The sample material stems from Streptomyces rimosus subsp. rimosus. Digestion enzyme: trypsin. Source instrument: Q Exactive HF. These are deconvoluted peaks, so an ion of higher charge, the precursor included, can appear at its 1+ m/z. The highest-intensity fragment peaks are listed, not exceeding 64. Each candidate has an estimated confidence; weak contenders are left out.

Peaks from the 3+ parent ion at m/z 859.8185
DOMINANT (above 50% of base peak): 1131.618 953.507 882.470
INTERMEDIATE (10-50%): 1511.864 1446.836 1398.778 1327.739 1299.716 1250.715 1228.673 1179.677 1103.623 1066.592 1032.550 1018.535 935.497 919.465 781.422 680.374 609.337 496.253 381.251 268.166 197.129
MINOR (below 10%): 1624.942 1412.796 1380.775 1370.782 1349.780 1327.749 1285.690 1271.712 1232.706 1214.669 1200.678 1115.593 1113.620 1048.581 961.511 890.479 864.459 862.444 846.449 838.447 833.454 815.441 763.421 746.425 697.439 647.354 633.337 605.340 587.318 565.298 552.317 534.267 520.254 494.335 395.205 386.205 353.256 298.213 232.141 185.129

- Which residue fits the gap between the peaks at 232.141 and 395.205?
  For a gap of 163.064, the match is tyrosine (Y), with residue mass 163.063.

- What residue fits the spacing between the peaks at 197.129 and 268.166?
  The gap equals 71.037 and corresponds to alanine (A), which has a residue mass of 71.037.

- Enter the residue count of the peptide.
  Number of residues: 26.

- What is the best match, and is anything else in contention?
  VPADHLLSGAGLPVALLATTALTYGR (high, 99%)

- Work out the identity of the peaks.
  185.129,internal AL
197.129,b2
232.141,y2
268.166,b3
298.213,internal ALL
381.251,internal LPVA
395.205,y3
494.335,internal PVALL
496.253,y4
520.254,b5
534.267,internal PADHL
605.340,a6
609.337,y5
633.337,b6
647.354,internal PADHLL
680.374,y6
746.425,b7
781.422,y7
815.441,b8-H2O
833.454,b8
864.459,y8-H2O
882.470,y8
890.479,b9
935.497,y9-H2O
953.507,y9
961.511,b10
1018.535,b11
1048.581,y10-H2O
1066.592,y10
1103.623,a12
1131.618,b12
1179.677,y11
1200.678,a13
1228.673,b13
1232.706,y12-H2O
1250.715,y12
1327.739,b14
1349.780,y13
1370.782,a15
1380.775,b15-H2O
1398.778,b15
1446.836,y14
1511.864,b16
1624.942,b17

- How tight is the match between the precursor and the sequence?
  The expected m/z is 859.8182, making the error +0.4 ppm.

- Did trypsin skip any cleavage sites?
  Zero missed sites.